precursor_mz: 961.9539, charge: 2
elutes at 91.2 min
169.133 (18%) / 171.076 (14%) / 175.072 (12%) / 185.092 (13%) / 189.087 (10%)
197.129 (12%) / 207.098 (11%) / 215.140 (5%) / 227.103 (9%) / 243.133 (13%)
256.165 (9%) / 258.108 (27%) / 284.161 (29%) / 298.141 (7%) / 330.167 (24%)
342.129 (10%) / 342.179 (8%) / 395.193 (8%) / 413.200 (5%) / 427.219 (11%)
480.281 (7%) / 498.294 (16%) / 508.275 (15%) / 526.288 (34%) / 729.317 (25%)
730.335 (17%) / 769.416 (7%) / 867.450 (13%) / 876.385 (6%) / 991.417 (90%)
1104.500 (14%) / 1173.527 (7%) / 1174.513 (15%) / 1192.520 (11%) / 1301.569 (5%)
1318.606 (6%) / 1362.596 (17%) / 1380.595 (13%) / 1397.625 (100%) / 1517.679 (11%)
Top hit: LESPVPPFGGTGDFDISST
Probability correct: 90%
Competing matches: none
Modifications: none
Chemical formula: C86H127N19O31
Calculated monoisotopic mass: 1921.8945 Da
Explained intensity: 41%
From protein: Dipeptidyl-peptidase V (SMACR_04565, A0A8S9A5Q7)
Location: 242-260
Precursor neutral mass: 1921.893 Da
Peptide ends: one end was not made by the enzyme
Residues whose order the peaks leave open: L1-E2, P6-S17, S18-T19
Fragment annotation:
m/z 189.09: y(2)-H2O+
m/z 207.10: y(2)+
m/z 215.14: a(2)+
m/z 243.13: b(2)+
m/z 284.16: internal-SPV
m/z 330.17: b(3)+
m/z 342.18: internal-PPF
m/z 413.20: internal-ESPV
m/z 427.22: b(4)+
m/z 498.29: a(5)+
m/z 508.28: b(5)-H2O+
m/z 526.29: b(5)+
m/z 1397.63: y(14)+

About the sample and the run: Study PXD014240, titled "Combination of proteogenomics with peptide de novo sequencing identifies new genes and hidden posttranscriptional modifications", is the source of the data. The sample under study is from Sordaria macrospora. Experimental condition: strain: R19027 (wild type); genotype: wild type; genome: PRJNA391581; material: mycelium; time: 7 days; medium: BMM liquid medium; method: trypsin digestion, pH 8. Digestion enzyme: trypsin.